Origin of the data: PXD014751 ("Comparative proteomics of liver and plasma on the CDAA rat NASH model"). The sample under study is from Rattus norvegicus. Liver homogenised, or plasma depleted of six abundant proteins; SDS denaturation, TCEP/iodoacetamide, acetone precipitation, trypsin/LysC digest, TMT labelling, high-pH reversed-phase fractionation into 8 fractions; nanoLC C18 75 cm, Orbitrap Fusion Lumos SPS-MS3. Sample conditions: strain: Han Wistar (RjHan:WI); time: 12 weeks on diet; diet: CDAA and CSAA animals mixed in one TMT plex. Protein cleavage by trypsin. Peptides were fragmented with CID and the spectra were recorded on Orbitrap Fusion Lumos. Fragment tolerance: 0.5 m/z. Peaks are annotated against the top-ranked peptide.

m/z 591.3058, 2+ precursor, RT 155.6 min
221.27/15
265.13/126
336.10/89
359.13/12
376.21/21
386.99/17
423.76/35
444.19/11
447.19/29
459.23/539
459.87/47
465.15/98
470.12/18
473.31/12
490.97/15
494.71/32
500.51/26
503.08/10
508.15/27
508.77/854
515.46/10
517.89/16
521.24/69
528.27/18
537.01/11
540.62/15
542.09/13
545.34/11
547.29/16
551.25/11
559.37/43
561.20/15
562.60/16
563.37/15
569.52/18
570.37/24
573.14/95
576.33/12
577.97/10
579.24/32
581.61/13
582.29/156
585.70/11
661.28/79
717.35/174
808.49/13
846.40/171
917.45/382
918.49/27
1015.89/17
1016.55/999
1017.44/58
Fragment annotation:
ion	m/z
y2+	265.13
y3+	336.10
y4+	465.15
y6+	661.28
b3+	521.24
b5+	717.35
b6+	846.40
b7+	917.45
b8+	1016.55
y4-H2O+	447.19
precursor-H2O++	582.29
b7+ isotope	918.49
b8+ isotope	1017.44
Top candidate: [TMT6plex]-GSFPVEAVM[Oxidation], 99%
Modifications: a TMT 6/10/11-plex tag on the N-terminus and oxidation on M9
Molecular formula: C50[13C]4H85N10[15N]O16S
Calculated mass: 1180.6001 Da
Error: -2.6 ppm
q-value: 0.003
Protein's organism: Rattus norvegicus
Observed mass: 1180.597 Da
Cleavage: one end was not made by the enzyme